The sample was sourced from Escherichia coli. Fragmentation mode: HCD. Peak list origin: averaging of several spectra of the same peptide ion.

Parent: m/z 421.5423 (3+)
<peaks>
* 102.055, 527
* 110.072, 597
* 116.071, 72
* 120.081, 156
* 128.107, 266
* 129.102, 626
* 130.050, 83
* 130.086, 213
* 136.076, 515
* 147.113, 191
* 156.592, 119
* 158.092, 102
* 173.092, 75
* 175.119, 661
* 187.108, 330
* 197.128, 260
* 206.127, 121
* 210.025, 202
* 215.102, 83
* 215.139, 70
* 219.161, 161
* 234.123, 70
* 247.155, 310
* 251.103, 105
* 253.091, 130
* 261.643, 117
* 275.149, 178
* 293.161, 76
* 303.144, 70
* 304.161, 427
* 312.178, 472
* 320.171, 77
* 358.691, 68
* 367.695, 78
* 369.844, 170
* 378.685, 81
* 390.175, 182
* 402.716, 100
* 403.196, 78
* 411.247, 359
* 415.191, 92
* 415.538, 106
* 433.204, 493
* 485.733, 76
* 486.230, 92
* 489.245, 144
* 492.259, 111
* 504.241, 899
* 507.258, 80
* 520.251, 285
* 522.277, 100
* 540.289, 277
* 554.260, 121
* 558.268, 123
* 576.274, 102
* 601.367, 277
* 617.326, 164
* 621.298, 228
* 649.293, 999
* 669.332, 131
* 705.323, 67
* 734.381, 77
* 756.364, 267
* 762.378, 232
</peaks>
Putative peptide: [Acetyl]-LHDVSEEVHR (firm)
Molecular formula: C53H83N17O19
Intensity explained: 40%
Bonds covered: 8 of 9
From protein: RNA polymerase sigma factor RpoD (rpoD, P00579)
Residues: 330-339
Taxon: Escherichia coli
Labelled peaks:
mz,ion
102.06,immonium E
110.07,immonium H
128.11,a1
156.59,y2++
158.09,y1-NH3
175.12,y1
206.13,y3++
261.64,y4-H2O++
275.15,b2-H2O
293.16,b2
312.18,y2
369.84,y9+++
378.69,y6++
390.18,b3-H2O
411.25,y3
415.54,parent-H2O+++
485.73,y8++
486.23,y8++ isotope
489.25,b4-H2O
507.26,b4
522.28,y4-H2O
540.29,y4
554.26,y9++
576.27,b5-H2O
669.33,y5
705.32,b6-H2O
756.36,y6